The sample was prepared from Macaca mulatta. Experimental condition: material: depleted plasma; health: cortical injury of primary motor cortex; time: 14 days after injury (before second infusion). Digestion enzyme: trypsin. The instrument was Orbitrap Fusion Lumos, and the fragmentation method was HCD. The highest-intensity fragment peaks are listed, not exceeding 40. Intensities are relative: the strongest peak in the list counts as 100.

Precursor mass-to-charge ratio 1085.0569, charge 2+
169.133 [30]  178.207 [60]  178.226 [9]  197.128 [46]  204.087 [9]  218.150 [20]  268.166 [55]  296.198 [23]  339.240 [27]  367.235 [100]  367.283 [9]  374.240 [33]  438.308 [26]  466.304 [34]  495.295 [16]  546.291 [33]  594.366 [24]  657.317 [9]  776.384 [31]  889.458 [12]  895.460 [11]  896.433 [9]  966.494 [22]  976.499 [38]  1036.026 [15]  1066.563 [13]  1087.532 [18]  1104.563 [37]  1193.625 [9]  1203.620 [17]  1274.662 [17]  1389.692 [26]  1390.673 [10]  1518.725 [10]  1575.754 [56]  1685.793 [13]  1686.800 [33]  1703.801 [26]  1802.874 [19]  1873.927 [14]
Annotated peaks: {"218.150": "y2", "374.240": "y4", "546.291": "y6", "776.384": "y8", "889.458": "y9", "976.499": "y10", "1104.563": "y11", "1203.620": "y12", "1274.662": "y13", "1389.692": "y14", "1518.725": "y15", "1575.754": "y16", "1703.801": "y17", "1802.874": "y18", "1873.927": "y19", "197.128": "b2", "296.198": "b3", "367.235": "b4", "466.304": "b5", "594.366": "b6", "895.460": "b9", "966.494": "b10", "1193.625": "b12", "657.317": "y7-H2O", "1087.532": "y11-NH3", "1685.793": "y17-H2O", "1686.800": "y17-NH3", "169.133": "a2", "339.240": "a4", "438.308": "a5", "268.166": "internal-PVA", "495.295": "internal-PVAVQ"}
Match: VPVAVQGEDAVQSLTQ[Deamidated]GDGVAK, probability 95%
Share of listed intensity explained: 87%; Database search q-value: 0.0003; Residues whose order the peaks leave open: V1-P2, T15-Q16, G17-D18, G19-V20, A21-K22